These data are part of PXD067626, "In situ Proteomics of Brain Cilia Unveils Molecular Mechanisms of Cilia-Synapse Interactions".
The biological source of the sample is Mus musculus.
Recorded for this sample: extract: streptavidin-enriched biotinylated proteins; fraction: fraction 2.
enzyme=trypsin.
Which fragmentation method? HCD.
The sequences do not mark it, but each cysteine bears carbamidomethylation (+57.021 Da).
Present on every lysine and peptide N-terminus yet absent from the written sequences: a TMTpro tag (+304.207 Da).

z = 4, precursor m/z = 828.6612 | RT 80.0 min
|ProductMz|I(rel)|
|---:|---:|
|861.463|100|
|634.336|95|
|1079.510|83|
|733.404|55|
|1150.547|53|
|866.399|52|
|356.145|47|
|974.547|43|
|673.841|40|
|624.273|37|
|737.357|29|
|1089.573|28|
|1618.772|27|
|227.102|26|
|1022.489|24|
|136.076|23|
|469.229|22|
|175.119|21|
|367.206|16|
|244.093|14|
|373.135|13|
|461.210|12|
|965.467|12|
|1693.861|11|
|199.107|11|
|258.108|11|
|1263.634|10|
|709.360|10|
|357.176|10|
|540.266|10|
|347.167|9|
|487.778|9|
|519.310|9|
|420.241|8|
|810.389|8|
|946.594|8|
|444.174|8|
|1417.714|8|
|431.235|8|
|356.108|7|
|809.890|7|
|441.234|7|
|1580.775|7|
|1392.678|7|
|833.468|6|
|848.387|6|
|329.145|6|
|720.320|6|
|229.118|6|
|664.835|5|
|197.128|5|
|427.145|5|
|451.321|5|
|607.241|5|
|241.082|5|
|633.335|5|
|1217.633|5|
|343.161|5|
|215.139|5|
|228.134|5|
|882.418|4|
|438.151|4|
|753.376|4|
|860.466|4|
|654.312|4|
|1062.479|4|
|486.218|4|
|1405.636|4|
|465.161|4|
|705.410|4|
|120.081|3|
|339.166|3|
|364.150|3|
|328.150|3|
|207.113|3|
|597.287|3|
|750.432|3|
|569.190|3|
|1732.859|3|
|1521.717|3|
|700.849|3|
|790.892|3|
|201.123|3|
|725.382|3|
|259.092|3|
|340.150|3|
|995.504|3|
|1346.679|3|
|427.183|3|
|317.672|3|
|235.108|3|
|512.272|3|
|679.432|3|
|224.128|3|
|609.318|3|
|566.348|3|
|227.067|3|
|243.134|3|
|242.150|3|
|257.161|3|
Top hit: DVDVQIDQEAYLPEEIAGGVEIYNGDR - 0.99
Calculated mass: 3310.6166 Da | Error: -0.3 ppm | Intensity explained: 82% | Cleavages seen: 25 of 26 | Protein: V-type proton ATPase subunit E 1 (Atp6v1e1, P50518) | Residues the ladder does not order: G25-D26
Assigned peaks: 136.076 immonium Y, 175.119 y1, 199.107 PE-CO internal, 201.123 ID-CO internal, 207.113 AY-CO internal, 215.139 EI-CO internal, 227.102 PE internal, 228.134 VQ internal, 229.118 ID internal, 235.108 AY internal, 241.082 EE-H2O internal, 242.150 QI internal, 243.134 EI internal, 244.093 DQ internal, 258.108 QE internal, 259.092 EE internal, 329.145 QEA internal, 343.161 DVQ internal, 347.167 y3, 356.145 PEE internal, 357.176 QID internal, 364.150 EAY internal, 373.135 DQE internal, 420.241 b1, 444.174 DQEA internal, 461.210 y4, 469.229 LPEE internal, 486.218 IDQE internal, 519.310 b2, 540.266 PEEIA internal, 597.287 PEEIAG internal, 607.241 y5-NH3, 624.273 y5, 634.336 b3, 705.410 a4, 733.404 b4, 737.357 y6, 809.890 y15++, 810.389 y15++ isotope, 833.468 a5, 848.387 y7-H2O, 861.463 b5, 866.399 y7, 965.467 y8, 974.547 b6, 1022.489 y9, 1062.479 y10-NH3, 1079.510 y10, 1089.573 b7, 1150.547 y11, 1217.633 b8, 1263.634 y12, 1346.679 b9, 1392.678 y13, 1417.714 b10, 1521.717 y14, 1580.775 b11, 1618.772 y15, 1693.861 b12